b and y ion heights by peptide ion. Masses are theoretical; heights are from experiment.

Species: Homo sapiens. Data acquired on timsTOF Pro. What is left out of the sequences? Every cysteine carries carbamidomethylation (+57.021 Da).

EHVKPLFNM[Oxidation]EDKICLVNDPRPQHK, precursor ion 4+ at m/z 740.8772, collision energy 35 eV
267.109|2898 b_2; 284.172|5595 y_2; 366.177|4126 b_3; 381.722|9999 y_6(2+); 412.230|1269 y_3; 426.242|1587 b_7(2+); 483.264|2697 b_8(2+); 494.272|2142 b_4; 496.257|2182 y_8(2+); 509.283|2420 y_4
545.791|555 y_9(2+); 556.781|1825 b_9(2+); 591.325|2580 b_5; 602.333|2580 y_10(2+); 665.384|1507 y_5; 682.349|1786 y_11(2+); 704.409|1031 b_6; 738.891|2103 y_12(2+); 742.864|3491 b_12(2+); 762.437|3730 y_6
799.406|2500 b_13(2+); 802.938|1825 y_13(2+); 851.477|2221 b_7; 860.452|1786 y_14(2+); 877.464|3769 y_7; 879.421|1190 b_14(2+); 924.973|3174 y_15(2+); 935.963|873 b_15(2+); 965.520|1190 b_8; 985.497|2063 b_16(2+)
991.507|1786 y_8; 1055.512|397 y_17(2+); 1100.032|3452 b_18(2+); 1112.556|476 b_9; 1129.046|2658 y_18(2+)

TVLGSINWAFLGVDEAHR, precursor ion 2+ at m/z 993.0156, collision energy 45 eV
312.178|7245 y_2; 314.207|2362 b_3; 371.229|4724 b_4; 383.215|5117 y_3; 512.258|2834 y_4; 571.345|1023 b_6; 627.284|4882 y_5; 685.388|4253 b_7; 726.353|6850 y_6; 783.374|9999 y_7
871.467|3779 b_8; 896.458|4094 y_8; 942.504|866 b_9; 1043.527|866 y_9; 1089.573|2993 b_10; 1114.564|1889 y_10; 1414.686|3779 y_12; 1671.824|787 y_15

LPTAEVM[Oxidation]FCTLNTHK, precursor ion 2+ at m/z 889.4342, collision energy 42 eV
383.229|1183 b_4; 385.219|1075 y_3; 512.271|3764 b_5; 611.340|6987 b_6; 612.346|9677 y_5; 713.394|4731 y_6; 758.375|2903 b_7; 873.425|9999 y_7; 1065.474|3332 b_9; 1166.522|4301 b_10
1167.529|4409 y_9; 1395.640|4838 y_11; 1466.677|2473 y_12

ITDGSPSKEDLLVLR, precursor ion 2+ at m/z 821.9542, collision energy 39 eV
288.203|4909 y_2; 387.187|2946 b_4; 387.271|9999 y_3; 474.219|6249 b_5; 500.355|1071 y_4; 613.440|9730 y_5; 728.466|5180 y_6; 786.399|3659 b_8; 857.509|6161 y_7; 915.442|3840 b_9
985.604|2053 y_8; 1030.469|7231 b_10; 1072.636|982 y_9; 1169.689|4643 y_10; 1313.742|2500 y_12

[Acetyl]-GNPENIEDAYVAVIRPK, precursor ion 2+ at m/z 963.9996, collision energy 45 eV
214.082|5141 b_2; 311.135|5327 b_3; 400.267|6166 y_3; 440.178|9999 b_4; 513.351|6542 y_4; 554.221|5048 b_5; 612.419|7382 y_5; 667.305|8412 b_6; 683.456|6913 y_6; 782.525|5141 y_7
796.347|6913 b_7; 911.374|2149 b_8; 945.588|7289 y_8; 982.411|934 b_9; 1016.625|4018 y_9; 1131.652|3457 y_10; 1145.475|1028 b_10; 1260.695|1869 y_11; 1373.779|3271 y_12; 1487.822|934 y_13

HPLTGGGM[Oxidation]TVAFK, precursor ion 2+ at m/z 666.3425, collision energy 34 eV
235.119|7363 b_2; 294.181|5815 y_2; 348.203|4419 b_3; 365.218|9999 y_3; 449.251|3100 b_4; 464.287|6122 y_4; 563.294|4729 b_6; 620.315|4108 b_7; 712.370|2248 y_6; 767.350|3488 b_8
769.391|1860 y_7; 826.413|3642 y_8; 868.398|6977 b_9; 883.434|4572 y_9; 967.467|5424 b_10; 984.482|3642 y_10; 1038.504|775 b_11; 1097.566|5966 y_11; 1185.572|2868 b_12; 1194.619|3332 y_12

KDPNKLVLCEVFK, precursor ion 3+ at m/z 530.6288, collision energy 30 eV
197.128|6201 y_3(2+); 244.129|4733 b_2; 294.181|6664 y_2; 341.182|4333 b_3; 348.706|5932 b_6(2+); 393.250|6464 y_3; 398.207|9599 y_6(2+); 398.240|3132 b_7(2+); 447.741|4199 y_7(2+); 455.225|3132 b_4
504.283|3332 y_8(2+); 522.292|5400 y_4; 534.797|2267 b_9(2+); 583.320|3332 b_5; 625.352|3667 y_10(2+); 673.879|4467 y_11(2+); 682.323|9999 y_5; 696.404|7065 b_6; 722.387|3132 b_12(2+); 731.392|3401 y_12(2+)
795.407|6064 y_6; 795.472|3933 b_7; 894.475|8334 y_7; 908.556|800 b_8; 1007.559|4333 y_8; 1135.654|2134 y_9; 1197.630|3933 b_10